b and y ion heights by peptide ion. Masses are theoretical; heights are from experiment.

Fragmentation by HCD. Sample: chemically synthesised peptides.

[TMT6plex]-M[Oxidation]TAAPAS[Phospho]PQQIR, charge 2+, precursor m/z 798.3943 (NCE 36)
641.373;999(y5) 175.119;430(y1) 620.328;300(b4) 549.290;140(b3) 377.206;130(b1)
288.203;120(y2) 416.262;110(y3) 478.253;100(b2) 788.417;30(b6) 1118.535;30(y10)

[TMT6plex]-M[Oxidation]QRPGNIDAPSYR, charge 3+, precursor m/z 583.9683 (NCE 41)
593.304;999(y5) 175.119;420(y1) 522.267;280(y4) 708.331;250(y6) 1089.532;210(y10)
579.300;140(b8²⁺) 687.350;120(y12²⁺) 661.365;80(b3) 935.458;80(y8) 425.214;60(y3)
614.819;60(b9²⁺) 623.320;60(y11²⁺) 821.415;60(y7) 261.637;50(y4²⁺) 338.182;50(y2)
992.480;50(y9) 377.206;30(b1) 545.270;30(y10²⁺) 331.186;20(b3²⁺) 465.245;20(b6²⁺)
706.861;20(b11²⁺) 521.787;10(b7²⁺) 663.345;10(b10²⁺) 1228.631;10(b9)

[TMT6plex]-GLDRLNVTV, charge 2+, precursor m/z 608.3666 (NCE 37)
515.303;999(b3) 449.769;849(b6²⁺) 549.827;839(b8²⁺) 219.134;799(y2) 701.430;639(y6)
336.206;619(b4²⁺) 499.303;470(b7²⁺) 400.276;240(b2) 287.192;180(b1) 118.086;120(y1)
898.531;110(b6) 392.748;90(b5²⁺) 816.457;70(y7) 929.541;70(y8) 997.599;60(b7)
784.488;40(b5) 318.202;20(y3) 671.404;20(b4) 1098.647;20(b8)

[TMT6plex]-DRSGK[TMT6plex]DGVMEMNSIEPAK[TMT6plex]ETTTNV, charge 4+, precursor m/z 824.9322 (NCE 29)
703.355;999(b15³⁺) 622.646;450(b13³⁺) 1189.663;310(y9) 660.341;300(b14³⁺) 933.466;290(b13²⁺)
1054.529;260(b15²⁺) 559.322;240(b6²⁺) 595.335;180(y9²⁺) 593.636;130(b12³⁺) 889.950;120(b12²⁺)
921.486;120(b19³⁺) 878.471;110(b18³⁺) 767.408;100(b10²⁺) 955.168;100(b20³⁺) 990.008;100(b14²⁺)
232.129;80(y2) 1022.533;80(b22³⁺) 1318.705;80(y10) 373.217;70(b6³⁺) 759.385;50(b17³⁺)
988.851;50(b21³⁺) 333.177;40(y3) 511.941;40(b10³⁺) 832.929;40(b11²⁺) 1021.573;40(y7)
1060.547;40(b23³⁺) 345.197;30(b1) 555.622;30(b11³⁺) 735.706;30(b16³⁺) 1092.610;30(y8)
637.367;20(b8²⁺) 501.808;10(b5²⁺)

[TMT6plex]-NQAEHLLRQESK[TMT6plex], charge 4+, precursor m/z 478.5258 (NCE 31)
551.843;999(y7²⁺) 495.301;749(y6²⁺) 620.372;708(y8²⁺) 413.917;541(y8³⁺) 405.209;500(b5²⁺)
672.351;500(b4) 472.272;375(b2) 543.309;291(b3) 684.893;250(y9²⁺) 463.308;166(y2)
592.350;166(y3) 344.213;83(b1) 376.276;83(y1) 438.759;83(y5²⁺) 461.751;83(b6²⁺)
720.409;83(y4) 397.898;42(b8³⁺) 483.598;42(b10³⁺)